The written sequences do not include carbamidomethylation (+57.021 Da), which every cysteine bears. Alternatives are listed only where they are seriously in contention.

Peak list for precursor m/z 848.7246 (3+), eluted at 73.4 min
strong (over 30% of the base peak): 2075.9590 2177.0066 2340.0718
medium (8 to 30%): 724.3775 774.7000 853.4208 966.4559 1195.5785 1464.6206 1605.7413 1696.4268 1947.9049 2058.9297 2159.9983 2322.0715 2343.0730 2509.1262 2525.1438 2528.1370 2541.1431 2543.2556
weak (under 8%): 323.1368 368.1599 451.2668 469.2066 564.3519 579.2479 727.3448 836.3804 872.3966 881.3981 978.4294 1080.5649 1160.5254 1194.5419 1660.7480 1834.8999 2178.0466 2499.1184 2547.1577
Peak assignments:
368.16: b3
451.27: y3
469.21: b4
564.35: y4
579.25: b5-H2O
724.38: y5
853.42: y6
1195.58: y9
1464.62: b12
1605.74: y12
1947.90: y15
2058.93: y16-NH3
2075.96: y16
2160.00: y17-NH3
2177.01: y17
2322.07: y18-H2O
2340.07: y18
Sequence: GFYTQDNIHCIDINECILYR
Match probability: 0.99
Modified residues: only the fixed ones
Error: -2.1 ppm
Intensity explained: 66%
Cleavages seen: 11 of 19
Observed mass: 2543.152 Da

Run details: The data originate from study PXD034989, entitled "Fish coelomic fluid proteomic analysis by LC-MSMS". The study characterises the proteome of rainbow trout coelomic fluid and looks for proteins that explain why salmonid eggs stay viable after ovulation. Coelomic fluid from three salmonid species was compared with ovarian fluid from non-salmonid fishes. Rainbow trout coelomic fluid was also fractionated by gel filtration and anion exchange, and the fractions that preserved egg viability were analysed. The protein sample was treated with trypsin for digestion. Recorded on timsTOF Pro.